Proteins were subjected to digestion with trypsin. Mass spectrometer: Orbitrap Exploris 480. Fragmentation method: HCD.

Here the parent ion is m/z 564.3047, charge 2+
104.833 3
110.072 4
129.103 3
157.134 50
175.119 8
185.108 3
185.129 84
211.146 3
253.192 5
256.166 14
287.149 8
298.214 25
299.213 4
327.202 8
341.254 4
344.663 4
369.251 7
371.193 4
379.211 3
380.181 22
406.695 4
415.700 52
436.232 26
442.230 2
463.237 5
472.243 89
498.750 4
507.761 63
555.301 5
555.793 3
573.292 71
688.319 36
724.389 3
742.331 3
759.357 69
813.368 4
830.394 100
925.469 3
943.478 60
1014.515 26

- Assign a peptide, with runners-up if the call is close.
  IALAADHGGFR, probability 99%

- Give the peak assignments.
  immonium H 110.072 | a2 157.134 | y1 175.119 | b2 185.129 | int. ALA 256.166 | y5++ 287.149 | b3 298.214 | int. ALAA 327.202 | a4 341.254 | y6++ 344.663 | b4 369.251 | int. LAAD 371.193 | y3 379.211 | y7++ 380.181 | y8-H2O++ 406.695 | y8++ 415.700 | y4 436.232 | y9-H2O++ 463.237 | y9++ 472.243 | y10++ 507.761 | precursor-H2O++ 555.301 | precursor-NH3++ 555.793 | y5 573.292 | y6 688.319 | y7-NH3 742.331 | y7 759.357 | y8-NH3 813.368 | y8 830.394 | y9-H2O 925.469 | y9 943.478 | y10 1014.515

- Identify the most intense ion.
  m/z 830.394 represents y8, namely the last 8 residues (AADHGGFR), charge 1+.

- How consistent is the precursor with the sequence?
  Taking 564.3014 as the calculated m/z, the error equals +5.8 ppm.